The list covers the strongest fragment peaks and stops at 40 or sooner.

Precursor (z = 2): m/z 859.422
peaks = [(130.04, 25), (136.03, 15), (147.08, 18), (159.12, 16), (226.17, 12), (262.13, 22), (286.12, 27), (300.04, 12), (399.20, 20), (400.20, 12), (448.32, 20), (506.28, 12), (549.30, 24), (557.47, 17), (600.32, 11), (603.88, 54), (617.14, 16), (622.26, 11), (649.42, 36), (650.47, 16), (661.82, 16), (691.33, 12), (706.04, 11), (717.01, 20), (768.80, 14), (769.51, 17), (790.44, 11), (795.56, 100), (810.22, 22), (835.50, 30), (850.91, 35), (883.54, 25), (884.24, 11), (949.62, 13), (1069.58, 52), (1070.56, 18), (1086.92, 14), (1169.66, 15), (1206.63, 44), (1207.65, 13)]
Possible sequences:
  VGELLHWNGYTWDK [almost certain, 99%]
Matched intensity: 60% | Backbone bonds with an ion: 11 of 13 | Species: Toxoplasma gondii | Neutral mass: 1716.829 Da
Peak assignments:
y1 147.08
y2 262.13
y3 448.32
y4 549.30
y6 769.51
y7 883.54
y8 1069.58
y9 1206.63
y9²⁺ 603.88
y11²⁺ 717.01
y13²⁺ 810.22
b3 286.12
b4 399.20
b6 649.42
b7 835.50
b8 949.62
b10 1169.66
immonium Y 136.03
immonium W 159.12
b6 isotope 650.47
y8 isotope 1070.56
y9 isotope 1207.65

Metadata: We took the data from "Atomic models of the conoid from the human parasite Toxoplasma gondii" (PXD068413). Sample from Toxoplasma gondii. Protease: trypsin. Mass spectrometer used: Orbitrap Eclipse. MS2 resolution: low (0.5 m/z tolerance).